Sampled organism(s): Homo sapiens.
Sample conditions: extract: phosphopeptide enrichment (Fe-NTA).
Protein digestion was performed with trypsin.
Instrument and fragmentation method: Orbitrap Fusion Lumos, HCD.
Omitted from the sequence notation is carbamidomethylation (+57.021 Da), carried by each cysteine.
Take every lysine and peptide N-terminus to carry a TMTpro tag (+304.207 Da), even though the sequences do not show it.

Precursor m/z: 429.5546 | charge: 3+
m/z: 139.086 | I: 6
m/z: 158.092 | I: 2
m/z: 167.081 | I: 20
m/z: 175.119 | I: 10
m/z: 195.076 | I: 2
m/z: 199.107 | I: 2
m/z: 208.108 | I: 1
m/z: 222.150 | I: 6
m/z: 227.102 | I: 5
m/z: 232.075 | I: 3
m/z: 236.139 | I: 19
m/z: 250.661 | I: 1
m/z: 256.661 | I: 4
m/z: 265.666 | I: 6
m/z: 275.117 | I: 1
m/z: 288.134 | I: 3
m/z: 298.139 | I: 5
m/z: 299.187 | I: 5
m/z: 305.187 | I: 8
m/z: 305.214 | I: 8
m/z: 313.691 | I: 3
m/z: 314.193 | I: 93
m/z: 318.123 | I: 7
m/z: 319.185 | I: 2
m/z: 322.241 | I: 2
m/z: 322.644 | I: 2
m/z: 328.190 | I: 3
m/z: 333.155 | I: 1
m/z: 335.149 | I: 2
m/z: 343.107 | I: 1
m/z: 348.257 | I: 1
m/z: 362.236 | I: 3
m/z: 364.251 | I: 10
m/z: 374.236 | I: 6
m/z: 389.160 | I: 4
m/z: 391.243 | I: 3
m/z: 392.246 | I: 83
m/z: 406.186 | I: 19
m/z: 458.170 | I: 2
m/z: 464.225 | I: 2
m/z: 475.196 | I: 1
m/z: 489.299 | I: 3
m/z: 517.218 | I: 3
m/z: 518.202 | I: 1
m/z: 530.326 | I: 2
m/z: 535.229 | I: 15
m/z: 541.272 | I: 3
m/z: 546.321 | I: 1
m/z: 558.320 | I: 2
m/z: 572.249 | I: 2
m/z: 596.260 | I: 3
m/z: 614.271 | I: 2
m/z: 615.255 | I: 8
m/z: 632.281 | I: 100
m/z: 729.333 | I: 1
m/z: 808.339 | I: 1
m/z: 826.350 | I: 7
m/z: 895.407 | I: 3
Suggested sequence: SPS[Dehydrated]PPEACR
Match confidence: 90%
PTMs: dehydration on S3
Precursor mass error: +0.8 ppm
Explained intensity: 62%
Backbone bonds with an ion: 8 of 8
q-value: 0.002
Organism: Homo sapiens
Observed mass: 1285.642 Da
Peak annotations: {"139.086": "int(PS[Dehydrated]-CO)", "158.092": "y1-NH3", "167.081": "int(PS[Dehydrated])", "175.119": "y1", "199.107": "int(PE-CO)", "227.102": "int(PE)", "232.075": "int(AC)", "298.139": "int(PEA)", "305.214": "cleaved tag", "318.123": "y2-NH3", "335.149": "y2", "364.251": "a1", "389.160": "y3-NH3", "392.246": "b1", "406.186": "y3", "458.170": "int(PEAC)", "489.299": "b2", "517.218": "y4-H2O", "518.202": "y4-NH3", "530.326": "a3", "535.229": "y4", "558.320": "b3", "614.271": "y5-H2O", "615.255": "y5-NH3", "632.281": "y5", "729.333": "y6", "895.407": "y8"}